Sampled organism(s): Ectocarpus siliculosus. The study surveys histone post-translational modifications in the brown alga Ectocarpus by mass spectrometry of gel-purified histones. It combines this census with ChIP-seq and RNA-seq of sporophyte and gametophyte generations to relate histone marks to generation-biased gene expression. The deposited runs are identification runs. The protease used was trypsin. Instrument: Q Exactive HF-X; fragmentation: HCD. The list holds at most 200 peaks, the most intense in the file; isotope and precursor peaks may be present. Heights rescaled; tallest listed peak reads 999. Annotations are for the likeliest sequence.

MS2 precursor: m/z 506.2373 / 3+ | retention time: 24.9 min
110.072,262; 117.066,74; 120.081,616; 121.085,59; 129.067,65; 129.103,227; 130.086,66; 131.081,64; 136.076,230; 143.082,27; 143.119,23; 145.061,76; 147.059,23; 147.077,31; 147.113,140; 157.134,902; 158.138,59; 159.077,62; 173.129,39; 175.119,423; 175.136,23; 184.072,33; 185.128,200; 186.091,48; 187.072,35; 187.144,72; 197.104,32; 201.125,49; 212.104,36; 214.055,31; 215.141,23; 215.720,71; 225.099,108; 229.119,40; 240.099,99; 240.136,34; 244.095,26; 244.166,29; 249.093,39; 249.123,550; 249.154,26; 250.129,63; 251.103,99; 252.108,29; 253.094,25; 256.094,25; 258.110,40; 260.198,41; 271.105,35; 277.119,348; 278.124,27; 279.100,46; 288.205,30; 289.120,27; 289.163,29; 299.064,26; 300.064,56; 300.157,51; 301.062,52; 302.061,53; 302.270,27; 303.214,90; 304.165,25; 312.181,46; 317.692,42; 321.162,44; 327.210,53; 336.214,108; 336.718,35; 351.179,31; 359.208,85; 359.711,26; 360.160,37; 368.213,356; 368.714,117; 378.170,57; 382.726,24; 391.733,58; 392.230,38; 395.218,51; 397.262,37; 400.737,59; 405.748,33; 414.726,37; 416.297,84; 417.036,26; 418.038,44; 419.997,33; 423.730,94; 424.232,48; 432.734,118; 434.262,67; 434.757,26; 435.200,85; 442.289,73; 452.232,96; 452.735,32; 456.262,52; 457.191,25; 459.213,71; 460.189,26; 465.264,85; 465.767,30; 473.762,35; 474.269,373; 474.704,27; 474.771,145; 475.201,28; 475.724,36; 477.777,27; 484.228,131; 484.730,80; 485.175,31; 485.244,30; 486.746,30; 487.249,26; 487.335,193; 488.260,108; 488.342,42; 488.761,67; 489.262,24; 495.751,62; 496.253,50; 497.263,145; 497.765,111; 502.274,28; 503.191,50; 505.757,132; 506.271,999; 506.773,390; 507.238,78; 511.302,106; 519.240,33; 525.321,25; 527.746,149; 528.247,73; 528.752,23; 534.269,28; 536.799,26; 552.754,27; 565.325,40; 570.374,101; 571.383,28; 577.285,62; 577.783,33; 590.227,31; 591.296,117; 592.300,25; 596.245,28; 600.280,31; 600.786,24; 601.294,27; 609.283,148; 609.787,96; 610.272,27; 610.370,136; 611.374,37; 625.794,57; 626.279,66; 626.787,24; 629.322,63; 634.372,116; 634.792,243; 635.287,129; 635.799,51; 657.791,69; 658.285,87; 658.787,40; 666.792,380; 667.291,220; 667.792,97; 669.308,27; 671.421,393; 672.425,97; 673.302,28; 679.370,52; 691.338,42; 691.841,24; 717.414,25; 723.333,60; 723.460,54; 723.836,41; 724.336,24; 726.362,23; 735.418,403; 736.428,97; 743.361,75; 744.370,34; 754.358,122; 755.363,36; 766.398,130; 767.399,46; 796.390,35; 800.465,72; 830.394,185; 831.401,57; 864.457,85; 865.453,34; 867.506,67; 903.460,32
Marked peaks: 175.12: y1, 312.18: y2, 459.21: y3, 629.32: y5, 743.36: y6, 830.39: y7, 484.23: y8²⁺, 527.75: y9²⁺, 609.28: y10²⁺, 666.79: y11²⁺, 723.33: y12²⁺, 185.13: b2, 300.16: b3, 395.22: y3-CH4SO, 565.33: y5-CH4SO, 766.40: y7-CH4SO, 903.46: y8-CH4SO, 452.23: y8-CH4SO²⁺, 634.79: y11-CH4SO²⁺, 657.79: y11-H2O²⁺, 658.29: y11-NH3²⁺, 691.34: y12-CH4SO²⁺, 157.13: a2, 503.19: internal DYSH, 110.07: immonium H, 136.08: immonium Y, 158.14: a2 M+1, 452.74: y8-CH4SO²⁺ M+1, 484.73: y8²⁺ M+1, 528.25: y9²⁺ M+1, 528.75: y9²⁺ M+2, 609.79: y10²⁺ M+1, 658.79: y11-NH3²⁺ M+1, 667.29: y11²⁺ M+1, 667.79: y11²⁺ M+2, 691.84: y12-CH4SO²⁺ M+1, 723.84: y12²⁺ M+1, 724.34: y12²⁺ M+2, 744.37: y6 M+1, 767.40: y7-CH4SO M+1, 831.40: y7 M+1
Likeliest peptide: ALDYSHSNGIM[Oxidation]HR
Assignment confidence: almost certain
Modified residues: oxidation on M11
Calculated mass: 1515.6889 Da
Explained intensity: 29%
Backbone bonds with an ion: 11 of 12
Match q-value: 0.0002
Neutral mass: 1515.690 Da
Residues whose order the peaks leave open: G9-I10
Further peaks fit a co-eluting peptide: FETM[Oxidation]AIKR, 2+, precursor 506.27. Ions: 277.12: b2, 303.21: y2, 416.30: y3, 487.34: y4, 634.37: y5, 735.42: y6, 864.46: y7